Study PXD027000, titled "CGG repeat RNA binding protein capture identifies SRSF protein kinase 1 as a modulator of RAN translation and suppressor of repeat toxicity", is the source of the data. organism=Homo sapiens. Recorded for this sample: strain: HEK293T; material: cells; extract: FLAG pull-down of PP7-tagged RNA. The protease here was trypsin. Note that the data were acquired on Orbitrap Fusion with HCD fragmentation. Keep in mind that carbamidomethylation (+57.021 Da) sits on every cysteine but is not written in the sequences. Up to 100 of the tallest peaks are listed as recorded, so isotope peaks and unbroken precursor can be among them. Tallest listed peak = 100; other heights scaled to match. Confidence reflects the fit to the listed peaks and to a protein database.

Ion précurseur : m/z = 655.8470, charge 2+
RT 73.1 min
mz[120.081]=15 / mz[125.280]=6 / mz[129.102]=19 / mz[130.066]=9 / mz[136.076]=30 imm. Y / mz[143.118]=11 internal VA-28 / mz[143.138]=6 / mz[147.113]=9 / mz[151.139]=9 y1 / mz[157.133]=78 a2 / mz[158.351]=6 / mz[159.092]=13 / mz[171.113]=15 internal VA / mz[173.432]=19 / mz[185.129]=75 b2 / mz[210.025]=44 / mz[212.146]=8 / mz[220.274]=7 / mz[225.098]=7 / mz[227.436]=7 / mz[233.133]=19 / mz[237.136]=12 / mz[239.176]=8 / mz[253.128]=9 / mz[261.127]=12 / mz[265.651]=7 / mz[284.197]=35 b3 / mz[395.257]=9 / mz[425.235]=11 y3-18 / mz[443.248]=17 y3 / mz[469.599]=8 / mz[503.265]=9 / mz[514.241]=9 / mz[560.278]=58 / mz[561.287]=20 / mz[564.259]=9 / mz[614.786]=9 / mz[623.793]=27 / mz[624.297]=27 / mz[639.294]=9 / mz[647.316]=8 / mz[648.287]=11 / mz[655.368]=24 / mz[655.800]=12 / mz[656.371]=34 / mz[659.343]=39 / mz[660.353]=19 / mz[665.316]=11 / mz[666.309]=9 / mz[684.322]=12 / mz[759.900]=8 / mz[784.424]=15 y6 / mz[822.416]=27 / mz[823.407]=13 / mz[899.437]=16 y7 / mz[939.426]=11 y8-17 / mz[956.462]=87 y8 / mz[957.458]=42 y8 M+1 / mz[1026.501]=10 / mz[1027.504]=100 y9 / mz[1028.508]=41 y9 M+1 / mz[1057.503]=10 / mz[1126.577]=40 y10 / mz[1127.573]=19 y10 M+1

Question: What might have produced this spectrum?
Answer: AIVAGDQNVEYK[Label:2H(4)] (0.99)

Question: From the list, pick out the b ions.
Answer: b2 and b3.